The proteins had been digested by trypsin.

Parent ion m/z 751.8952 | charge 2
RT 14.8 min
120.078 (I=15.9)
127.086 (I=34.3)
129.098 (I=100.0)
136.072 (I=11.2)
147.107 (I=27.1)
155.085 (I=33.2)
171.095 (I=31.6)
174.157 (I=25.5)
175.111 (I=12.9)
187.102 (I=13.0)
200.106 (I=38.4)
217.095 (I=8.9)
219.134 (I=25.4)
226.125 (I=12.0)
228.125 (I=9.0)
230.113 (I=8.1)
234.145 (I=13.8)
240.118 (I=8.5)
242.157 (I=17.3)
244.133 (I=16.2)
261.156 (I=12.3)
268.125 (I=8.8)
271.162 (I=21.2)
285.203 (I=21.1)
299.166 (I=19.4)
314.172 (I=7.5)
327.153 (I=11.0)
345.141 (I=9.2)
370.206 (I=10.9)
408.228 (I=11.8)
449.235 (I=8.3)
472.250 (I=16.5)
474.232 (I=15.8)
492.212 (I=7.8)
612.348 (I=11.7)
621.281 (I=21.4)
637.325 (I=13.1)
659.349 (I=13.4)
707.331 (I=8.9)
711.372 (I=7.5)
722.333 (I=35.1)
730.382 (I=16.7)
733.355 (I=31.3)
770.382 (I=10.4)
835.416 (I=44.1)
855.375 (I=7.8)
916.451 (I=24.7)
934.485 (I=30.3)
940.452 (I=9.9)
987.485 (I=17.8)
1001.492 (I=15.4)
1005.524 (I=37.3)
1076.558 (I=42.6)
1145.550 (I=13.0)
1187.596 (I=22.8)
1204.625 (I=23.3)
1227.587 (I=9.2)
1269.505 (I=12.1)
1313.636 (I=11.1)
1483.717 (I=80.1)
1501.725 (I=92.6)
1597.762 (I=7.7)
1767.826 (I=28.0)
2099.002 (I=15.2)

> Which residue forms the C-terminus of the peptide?
K, that is, lysine.

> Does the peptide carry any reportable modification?
No modifications to list.

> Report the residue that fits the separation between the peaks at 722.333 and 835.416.
A gap of 113.083 fits leucine or isoleucine (L/I), residue mass 113.084.

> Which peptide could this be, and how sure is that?
GAAVQAAVLTGDQSSK, confident, 99%

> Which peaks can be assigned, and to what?
234.15 y2+
449.24 y4+
621.28 y6+
722.33 y7+
835.42 y8+
934.49 y9+
1005.52 y10+
1076.56 y11+
1204.63 y12+
200.11 b3+
1187.60 y12-NH3+
370.21 internal AAVQ

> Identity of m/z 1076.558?
The ion observed at m/z 1076.558 is y11+. It represents the last 11 residues (AAVLTGDQSSK), charge 1+.

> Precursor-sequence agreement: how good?
Calculation gives m/z 751.8941, hence an error of +1.5 ppm.

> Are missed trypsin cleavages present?
It has none.